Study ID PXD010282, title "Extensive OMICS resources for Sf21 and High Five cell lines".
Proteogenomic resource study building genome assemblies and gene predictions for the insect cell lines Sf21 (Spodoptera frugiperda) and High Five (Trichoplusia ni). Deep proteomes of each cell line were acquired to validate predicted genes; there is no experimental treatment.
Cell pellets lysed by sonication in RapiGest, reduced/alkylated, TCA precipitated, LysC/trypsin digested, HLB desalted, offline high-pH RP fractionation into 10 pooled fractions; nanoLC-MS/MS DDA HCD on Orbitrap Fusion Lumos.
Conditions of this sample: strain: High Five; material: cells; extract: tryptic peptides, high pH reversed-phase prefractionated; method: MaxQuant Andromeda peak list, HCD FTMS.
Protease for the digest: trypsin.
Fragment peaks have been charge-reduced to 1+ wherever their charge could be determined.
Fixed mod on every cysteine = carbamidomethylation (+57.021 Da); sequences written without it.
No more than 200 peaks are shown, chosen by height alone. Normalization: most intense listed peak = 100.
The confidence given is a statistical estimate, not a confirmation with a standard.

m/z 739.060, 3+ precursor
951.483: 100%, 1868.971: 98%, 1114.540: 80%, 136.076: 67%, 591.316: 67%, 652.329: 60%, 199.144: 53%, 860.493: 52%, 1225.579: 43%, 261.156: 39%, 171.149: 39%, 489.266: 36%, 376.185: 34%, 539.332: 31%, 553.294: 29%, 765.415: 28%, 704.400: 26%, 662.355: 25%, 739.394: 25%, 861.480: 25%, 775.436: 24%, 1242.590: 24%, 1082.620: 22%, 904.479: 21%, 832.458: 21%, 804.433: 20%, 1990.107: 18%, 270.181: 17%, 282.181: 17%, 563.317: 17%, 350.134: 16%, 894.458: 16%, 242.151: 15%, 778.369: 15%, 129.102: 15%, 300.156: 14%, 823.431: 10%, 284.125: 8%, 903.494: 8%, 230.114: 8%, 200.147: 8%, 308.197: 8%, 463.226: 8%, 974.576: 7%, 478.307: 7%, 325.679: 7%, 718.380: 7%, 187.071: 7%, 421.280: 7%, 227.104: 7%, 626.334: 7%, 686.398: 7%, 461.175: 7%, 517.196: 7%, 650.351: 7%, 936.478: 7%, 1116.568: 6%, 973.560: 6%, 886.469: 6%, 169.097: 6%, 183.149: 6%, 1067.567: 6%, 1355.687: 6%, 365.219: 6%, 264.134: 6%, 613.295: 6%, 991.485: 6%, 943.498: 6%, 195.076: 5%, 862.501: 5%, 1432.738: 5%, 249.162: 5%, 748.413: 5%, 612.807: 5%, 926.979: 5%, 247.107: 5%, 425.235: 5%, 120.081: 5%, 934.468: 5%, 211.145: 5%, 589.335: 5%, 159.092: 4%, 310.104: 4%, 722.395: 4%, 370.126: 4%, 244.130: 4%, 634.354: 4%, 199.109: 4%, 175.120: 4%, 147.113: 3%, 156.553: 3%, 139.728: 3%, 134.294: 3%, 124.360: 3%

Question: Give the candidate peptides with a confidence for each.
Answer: VVAPEGPPLIQYGELYLDNK (very high)

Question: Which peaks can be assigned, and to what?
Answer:
951.483 y8
1114.540 y9
136.076 imm. Y
591.316 int PEGPPL
652.329 y5
199.144 b2
860.493 b9
1225.579 y10-17
261.156 y2
171.149 a2
489.266 y4
376.185 y3
553.294 b6
765.415 y6
1242.590 y10
270.181 b3
350.134 int YGE
894.458 y7
242.151 int IQ
129.102 y1-18
300.156 int GEL
823.431 y14-17(2+)
284.125 int PEG
200.147 b2+i
308.197 int PPL
187.071 int EG
421.280 int PPLI
227.104 int PE
650.351 b7
973.560 b10
169.097 int AP
183.149 int PL-28
1355.687 y11
365.219 int GPPL
613.295 y10-17(2+)
1432.738 b14-18
612.807 y10-18(2+)
211.145 int PL
244.130 y2-17
199.109 int PE-28
147.113 y1

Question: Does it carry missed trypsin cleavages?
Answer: No missed cleavages.

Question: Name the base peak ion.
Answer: The signal at m/z 951.483 is annotated y8: the last 8 residues (GELYLDNK), charge 1+.

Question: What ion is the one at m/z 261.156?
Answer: At m/z 261.156: y2, corresponding to the last 2 residues (NK), charge 1+.